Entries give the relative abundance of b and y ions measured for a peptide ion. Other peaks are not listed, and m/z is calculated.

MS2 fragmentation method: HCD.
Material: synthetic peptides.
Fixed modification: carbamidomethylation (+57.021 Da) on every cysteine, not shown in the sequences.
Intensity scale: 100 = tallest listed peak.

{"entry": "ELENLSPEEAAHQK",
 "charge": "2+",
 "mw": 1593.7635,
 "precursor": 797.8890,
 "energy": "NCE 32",
 "ions": [[147.113,3,"y1"],[243.134,23,"b2"],[275.171,8,"y2"],[372.177,11,"b3"],[412.230,29,"y3"],[455.225,9,"y8 2+"],[483.267,13,"y4"],[486.219,13,"b4"],[498.741,5,"y9 2+"],[554.305,18,"y5"],[599.304,11,"b5"],[612.304,2,"y11 2+"],[676.826,3,"y12 2+"],[683.347,11,"y6"],[686.336,4,"b6"],[812.390,7,"y7"],[909.442,100,"y8"],[996.474,75,"y9"],[1109.559,13,"y10"],[1223.601,11,"y11"],[1352.644,5,"y12"]]}

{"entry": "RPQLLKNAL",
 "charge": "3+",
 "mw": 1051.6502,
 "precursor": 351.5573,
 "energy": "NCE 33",
 "ions": [[132.102,22,"y1"],[191.614,12,"b3 2+"],[203.139,4,"y2"],[254.161,100,"b2"],[317.182,3,"y3"],[382.220,50,"b3"],[425.767,8,"b7 2+"],[445.277,22,"y4"],[461.285,4,"b8 2+"],[495.304,25,"b4"],[558.361,8,"y5"],[608.388,24,"b5"],[671.445,1,"y6"],[736.483,12,"b6"]]}

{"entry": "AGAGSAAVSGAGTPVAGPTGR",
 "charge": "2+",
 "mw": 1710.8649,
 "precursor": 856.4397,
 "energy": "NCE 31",
 "ions": [[129.066,1,"b2"],[175.119,2,"y1"],[200.103,2,"b3"],[232.140,2,"y2"],[257.124,5,"b4"],[344.156,7,"b5"],[415.194,13,"b6"],[430.241,7,"y4"],[486.231,20,"b7"],[487.262,19,"y5"],[558.299,16,"y6"],[585.299,10,"b8"],[657.368,2,"y7"],[672.331,3,"b9"],[729.353,2,"b10"],[754.421,44,"y8"],[800.390,2,"b11"],[855.468,7,"y9"],[912.490,33,"y10"],[958.459,2,"b13"],[983.527,13,"y11"],[1040.548,42,"y12"],[1127.580,100,"y13"],[1226.649,40,"y14"],[1297.686,25,"y15"],[1368.723,8,"y16"],[1455.755,2,"y17"]]}

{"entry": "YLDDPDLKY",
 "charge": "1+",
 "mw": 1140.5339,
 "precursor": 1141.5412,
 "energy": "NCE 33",
 "ions": [[277.155,50,"b2"],[310.176,70,"y2"],[392.182,28,"b3"],[423.260,39,"y3"],[507.209,64,"b4"],[538.287,7,"y4"],[604.261,10,"b5"],[635.340,100,"y5"],[719.288,47,"b6"],[750.367,10,"y6"],[832.372,29,"b7"],[865.394,7,"y7"],[960.467,10,"b8"],[978.478,11,"y8"]]}

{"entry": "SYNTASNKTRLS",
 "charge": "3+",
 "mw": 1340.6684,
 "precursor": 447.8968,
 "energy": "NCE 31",
 "ions": [[106.050,2,"y1"],[251.103,15,"b2"],[359.714,6,"y6 2+"],[365.146,2,"b3"],[375.235,9,"y3"],[403.230,15,"y7 2+"],[438.749,27,"y8 2+"],[476.283,32,"y4"],[489.272,40,"y9 2+"],[546.294,100,"y10 2+"],[604.378,18,"y5"],[618.820,2,"b11 2+"],[627.826,14,"y11 2+"],[718.421,25,"y6"],[805.453,56,"y7"],[876.490,40,"y8"],[977.537,6,"y9"]]}

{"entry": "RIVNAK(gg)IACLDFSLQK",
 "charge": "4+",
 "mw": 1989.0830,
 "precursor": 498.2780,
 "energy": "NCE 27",
 "ions": [[147.113,26,"y1"],[270.192,13,"b2"],[275.171,17,"y2"],[311.682,14,"y5 2+"],[369.261,31,"b3"],[388.255,22,"y3"],[398.743,24,"b6 2+"],[425.737,3,"y7 2+"],[455.285,19,"b7 2+"],[475.287,65,"y4"],[483.304,42,"b4"],[490.804,22,"b8 2+"],[505.752,15,"y8 2+"],[554.341,35,"b5"],[570.819,40,"b9 2+"],[597.813,6,"y10 2+"],[622.356,100,"y5"],[627.361,10,"b10 2+"],[684.874,26,"b11 2+"],[718.882,11,"y11 2+"],[737.383,88,"y6"],[796.479,16,"b6"],[850.467,22,"y7"],[909.563,9,"b7"],[980.600,6,"b8"],[1010.498,8,"y8"],[1081.535,5,"y9"]]}

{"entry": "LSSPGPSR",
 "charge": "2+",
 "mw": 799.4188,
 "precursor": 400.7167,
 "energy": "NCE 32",
 "ions": [[175.119,11,"y1"],[201.123,14,"b2"],[208.616,3,"y4 2+"],[257.143,79,"y5 2+"],[262.151,1,"y2"],[300.659,9,"y6 2+"],[359.204,41,"y3"],[416.225,57,"y4"],[513.278,100,"y5"],[600.310,47,"y6"],[687.342,54,"y7"]]}

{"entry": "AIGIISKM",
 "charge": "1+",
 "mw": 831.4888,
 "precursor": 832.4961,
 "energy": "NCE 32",
 "ions": [[185.128,20,"b2"],[242.150,67,"b3"],[278.153,23,"y2"],[355.234,100,"b4"],[365.185,47,"y3"],[468.318,11,"b5"],[478.269,35,"y4"],[555.350,7,"b6"],[591.353,4,"y5"],[648.375,14,"y6"]]}

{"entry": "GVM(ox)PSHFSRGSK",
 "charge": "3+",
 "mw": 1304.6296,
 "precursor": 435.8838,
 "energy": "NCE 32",
 "ions": [[147.113,23,"y1"],[157.097,75,"b2"],[234.145,5,"y2"],[291.166,6,"y3"],[304.133,20,"b3"],[341.188,7,"y6 2+"],[409.717,86,"y7 2+"],[447.267,5,"y4"],[453.233,53,"y8 2+"],[501.759,100,"y9 2+"],[534.299,56,"y5"],[575.277,46,"y10 2+"],[681.368,87,"y6"],[818.427,47,"y7"],[905.459,43,"y8"],[1002.512,13,"y9"]]}

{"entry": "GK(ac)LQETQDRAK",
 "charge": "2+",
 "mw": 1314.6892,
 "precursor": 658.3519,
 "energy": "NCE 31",
 "ions": [[147.113,4,"y1"],[218.150,3,"y2"],[228.134,100,"b2"],[341.218,25,"b3"],[374.251,18,"y3"],[469.277,4,"b4"],[488.246,8,"y8 2+"],[489.278,8,"y4"],[544.788,31,"y9 2+"],[585.299,2,"b10 2+"],[598.320,3,"b5"],[617.337,11,"y5"],[629.841,10,"y10 2+"],[718.384,34,"y6"],[847.427,44,"y7"],[942.453,3,"b8"],[975.485,57,"y8"],[1088.569,56,"y9"],[1098.554,4,"b9"],[1169.591,4,"b10"]]}

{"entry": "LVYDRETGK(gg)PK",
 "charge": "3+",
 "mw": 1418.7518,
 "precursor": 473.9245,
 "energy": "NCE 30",
 "ions": [[147.113,1,"y1"],[213.160,6,"b2"],[244.166,14,"y2"],[465.262,6,"y7 2+"],[522.775,5,"y8 2+"],[543.325,1,"y4"],[604.307,100,"y9 2+"],[644.373,1,"y5"],[653.841,28,"y10 2+"]]}

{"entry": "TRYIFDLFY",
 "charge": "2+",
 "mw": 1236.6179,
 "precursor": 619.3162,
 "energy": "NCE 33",
 "ions": [[182.081,28,"y1"],[258.156,2,"b2"],[329.150,18,"y2"],[398.703,4,"b6 2+"],[421.219,2,"b3"],[534.303,7,"b4"],[681.372,5,"b5"],[796.399,100,"b6"],[909.483,73,"b7"],[1056.551,26,"b8"]]}